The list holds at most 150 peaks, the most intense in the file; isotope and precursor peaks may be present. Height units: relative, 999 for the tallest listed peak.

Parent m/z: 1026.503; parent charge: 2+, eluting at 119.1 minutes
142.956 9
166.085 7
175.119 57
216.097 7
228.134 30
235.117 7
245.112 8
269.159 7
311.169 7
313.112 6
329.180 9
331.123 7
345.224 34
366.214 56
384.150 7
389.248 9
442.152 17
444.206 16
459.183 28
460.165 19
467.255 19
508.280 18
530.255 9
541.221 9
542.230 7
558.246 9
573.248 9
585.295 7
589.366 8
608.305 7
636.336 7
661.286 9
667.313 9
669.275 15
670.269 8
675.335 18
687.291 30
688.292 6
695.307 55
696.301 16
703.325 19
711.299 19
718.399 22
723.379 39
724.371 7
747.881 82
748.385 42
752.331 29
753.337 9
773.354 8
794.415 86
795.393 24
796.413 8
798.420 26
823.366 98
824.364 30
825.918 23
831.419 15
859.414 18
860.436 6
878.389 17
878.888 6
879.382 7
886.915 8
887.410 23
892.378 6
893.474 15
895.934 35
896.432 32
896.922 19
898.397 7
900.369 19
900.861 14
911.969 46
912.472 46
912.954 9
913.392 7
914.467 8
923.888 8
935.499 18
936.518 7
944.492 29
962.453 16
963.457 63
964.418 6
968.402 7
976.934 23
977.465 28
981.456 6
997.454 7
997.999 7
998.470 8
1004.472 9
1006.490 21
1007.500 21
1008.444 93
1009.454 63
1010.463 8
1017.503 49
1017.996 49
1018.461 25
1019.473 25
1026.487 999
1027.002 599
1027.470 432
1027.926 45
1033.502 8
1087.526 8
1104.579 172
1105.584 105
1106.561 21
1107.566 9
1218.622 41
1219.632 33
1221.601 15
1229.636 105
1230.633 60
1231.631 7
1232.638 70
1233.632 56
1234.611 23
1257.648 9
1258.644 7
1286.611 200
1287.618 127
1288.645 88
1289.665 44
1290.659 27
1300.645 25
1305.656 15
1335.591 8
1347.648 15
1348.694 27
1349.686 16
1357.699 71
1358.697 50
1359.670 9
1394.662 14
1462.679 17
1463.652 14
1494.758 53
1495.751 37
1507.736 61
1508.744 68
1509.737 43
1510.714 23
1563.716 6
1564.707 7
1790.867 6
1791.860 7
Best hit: GD(cam)TAGVHGAPLGEDETVLTR
Confidence in the match: 0.55
Other contenders: (cam)-GDTAGVHGAPLGEDETVLTR (0.05)
The fragments leave the site open.
Measured neutral mass: 2050.991 Da
Ions assigned for the leading candidate:
y1	175.12
y3	389.25
y5	589.37
y6	718.40
y11	1229.64
y13	1357.70
y14	1494.76
y14 2+	747.88
y16 2+	825.92
y18 2+	911.97
y19 2+	998.00
b3	331.12
b5	459.18
b6	558.25
b7	695.31
b8	752.33
b9	823.37
b11	1033.50
b15	1463.65
b16	1564.71
b3-H2O	313.11
b4-H2O	384.15
a6	530.26
a7	667.31
precursor-H2O 2+	1017.50
int(AGV)	228.13
int(TAGV)	329.18
y14 2+ isotope	748.39
b8 isotope	753.34
b9 isotope	824.36
y18 2+ isotope	912.47
precursor-H2O 2+ isotope	1018.00
y11 isotope	1230.63
y11 2nd isotope	1231.63
y13 isotope	1358.70
y14 isotope	1495.75

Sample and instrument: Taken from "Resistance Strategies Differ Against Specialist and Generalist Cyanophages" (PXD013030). Sample details: organism: Synechococcus; treatment: cyanophage infection. The sample was digested using trypsin. Instrument and fragmentation method: Q Exactive, HCD.